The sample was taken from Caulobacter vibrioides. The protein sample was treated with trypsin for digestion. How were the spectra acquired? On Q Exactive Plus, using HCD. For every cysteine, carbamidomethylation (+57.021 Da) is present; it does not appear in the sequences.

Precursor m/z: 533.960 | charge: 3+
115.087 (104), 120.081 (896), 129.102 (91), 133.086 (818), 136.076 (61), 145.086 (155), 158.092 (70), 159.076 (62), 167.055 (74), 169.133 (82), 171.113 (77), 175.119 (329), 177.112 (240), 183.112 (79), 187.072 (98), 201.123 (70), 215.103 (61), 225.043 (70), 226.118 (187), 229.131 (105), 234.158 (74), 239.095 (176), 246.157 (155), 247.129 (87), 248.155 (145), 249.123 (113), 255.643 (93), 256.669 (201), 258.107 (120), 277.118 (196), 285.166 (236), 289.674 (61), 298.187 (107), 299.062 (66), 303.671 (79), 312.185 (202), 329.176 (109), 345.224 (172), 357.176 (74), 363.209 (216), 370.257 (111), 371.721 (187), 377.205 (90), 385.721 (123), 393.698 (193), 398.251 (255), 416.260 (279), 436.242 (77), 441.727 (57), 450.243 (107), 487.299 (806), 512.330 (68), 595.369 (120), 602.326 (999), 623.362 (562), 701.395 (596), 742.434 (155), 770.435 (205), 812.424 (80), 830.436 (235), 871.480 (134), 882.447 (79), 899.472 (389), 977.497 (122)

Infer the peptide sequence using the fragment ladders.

The precursor sits at m/z 533.960 with charge 3+, so the neutral mass is 1598.858 Da.

y series, read from the C-terminus, starting from water plus a proton (19.018):
y1 175.119: +156.101 = R
y2 246.157: +71.038 = A
y3 345.224: +99.067 = V
y4 416.260: +71.036 = A
y5 487.299: +71.039 = A
y6 602.326: +115.027 = D
y7 701.395: +99.069 = V
y8 830.436: +129.041 = E
y9 977.497: +147.061 = F
End of the y ladder to MH+: 622.37 = residues not identified by this step

Stepping through the b ions from the N-terminus, beginning from a proton (1.007):
b 285.166: +284.159 = a gap consistent with Q + R
b 398.251: +113.085 = L/I
b 623.362: +225.111 = a gap consistent with P + Q
b 770.435: +147.073 = F
b 899.472: +129.037 = E

From these steps alone: <gap 284.159>L<gap 225.111>FEVDAAVAR. Read L as L or I.

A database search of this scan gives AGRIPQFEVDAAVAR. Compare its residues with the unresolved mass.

284.159: AGR, 284.160 by calculation
225.111: PQ, 225.111 by calculation
Calculated mass 1598.853 Da; observed 1598.858 Da.

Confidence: near certain, 99%
Fragment assignments:
120.081: imm F
158.092: y1-17
159.076: internal-DA-28
171.113: internal-AV
175.119: y1
187.072: internal-DA
215.103: internal-VD
226.118: internal-PQ
229.131: y2-17
246.157: y2
248.155: b5^2
249.123: internal-FE-28
258.107: internal-DAA
277.118: internal-FE
285.166: b3
303.671: b6-17^2
312.185: b6^2
345.224: y3
357.176: internal-VDAA
370.257: a4
377.205: b7-17^2
385.721: b7^2
398.251: b4
416.260: y4
441.727: b8-17^2
450.243: b8^2
487.299: y5
595.369: a6
602.326: y6
623.362: b6
701.395: y7
742.434: a7
770.435: b7
812.424: y8-18
830.436: y8
871.480: a8
882.447: b8-17
899.472: b8
977.497: y9